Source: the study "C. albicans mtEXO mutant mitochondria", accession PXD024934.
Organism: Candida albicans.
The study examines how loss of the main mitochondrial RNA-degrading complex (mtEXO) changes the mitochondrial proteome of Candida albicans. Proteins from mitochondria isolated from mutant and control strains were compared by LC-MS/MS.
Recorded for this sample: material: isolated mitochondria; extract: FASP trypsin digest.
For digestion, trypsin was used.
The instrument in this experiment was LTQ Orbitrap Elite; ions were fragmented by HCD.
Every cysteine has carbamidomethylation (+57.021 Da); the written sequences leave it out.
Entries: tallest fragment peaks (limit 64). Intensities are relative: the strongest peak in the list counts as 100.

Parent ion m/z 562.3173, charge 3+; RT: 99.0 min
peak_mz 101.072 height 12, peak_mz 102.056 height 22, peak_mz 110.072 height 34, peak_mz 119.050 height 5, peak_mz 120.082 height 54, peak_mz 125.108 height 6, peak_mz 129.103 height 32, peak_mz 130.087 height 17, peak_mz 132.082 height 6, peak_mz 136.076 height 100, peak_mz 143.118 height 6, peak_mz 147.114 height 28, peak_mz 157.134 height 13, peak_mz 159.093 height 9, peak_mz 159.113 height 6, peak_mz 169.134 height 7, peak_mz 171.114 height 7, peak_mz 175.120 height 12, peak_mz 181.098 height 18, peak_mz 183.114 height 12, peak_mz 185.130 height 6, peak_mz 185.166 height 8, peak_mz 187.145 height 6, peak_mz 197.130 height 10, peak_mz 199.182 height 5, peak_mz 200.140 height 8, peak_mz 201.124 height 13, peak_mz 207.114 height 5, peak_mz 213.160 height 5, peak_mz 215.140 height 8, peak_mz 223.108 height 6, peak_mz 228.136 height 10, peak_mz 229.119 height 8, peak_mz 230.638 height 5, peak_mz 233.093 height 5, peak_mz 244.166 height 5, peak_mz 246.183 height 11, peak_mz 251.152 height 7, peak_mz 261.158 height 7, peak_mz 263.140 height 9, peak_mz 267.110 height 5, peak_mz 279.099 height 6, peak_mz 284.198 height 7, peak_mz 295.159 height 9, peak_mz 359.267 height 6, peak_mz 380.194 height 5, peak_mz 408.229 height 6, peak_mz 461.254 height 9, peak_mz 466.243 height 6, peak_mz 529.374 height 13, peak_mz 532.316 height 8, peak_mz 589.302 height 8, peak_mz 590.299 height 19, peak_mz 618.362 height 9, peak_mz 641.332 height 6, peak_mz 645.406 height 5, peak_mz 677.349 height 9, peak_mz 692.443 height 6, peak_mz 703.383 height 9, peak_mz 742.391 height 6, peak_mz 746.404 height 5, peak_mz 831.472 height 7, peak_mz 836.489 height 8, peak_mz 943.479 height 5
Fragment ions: 136.076: immonium Y | 110.072: immonium H | 129.103: y1-H2O | 147.114: y1 | 102.056: immonium E | 590.299: b5-NH3 | 130.087: y1-NH3 | 529.374: y5 | 101.072: a1 | 246.183: y2 | 228.136: b2 | 295.159: b5-H2O²⁺ | 461.254: b4-NH3 | 703.383: b6-NH3 | 185.166: internal VL-CO | 836.489: y8 | 200.140: a2 | 171.114: internal GL | 284.198: internal GLL | 251.152: internal LH | 359.267: y3 | 692.443: y6 | 143.118: internal GL-CO | 213.160: internal VL | 380.194: internal LHE | 267.110: internal HE | 230.638: b4-H2O²⁺
Putative peptide: QVLHELEGSYGLLVK
Match confidence: 99%
Other candidates: n/a
Modifications: none; Chemical formula: C77H125N19O23; Calculated mass: 1683.9196 Da; Error: +6.2 ppm; Matched intensity: 55%; Cleavages seen: 7 of 14; Taxon: Candida albicans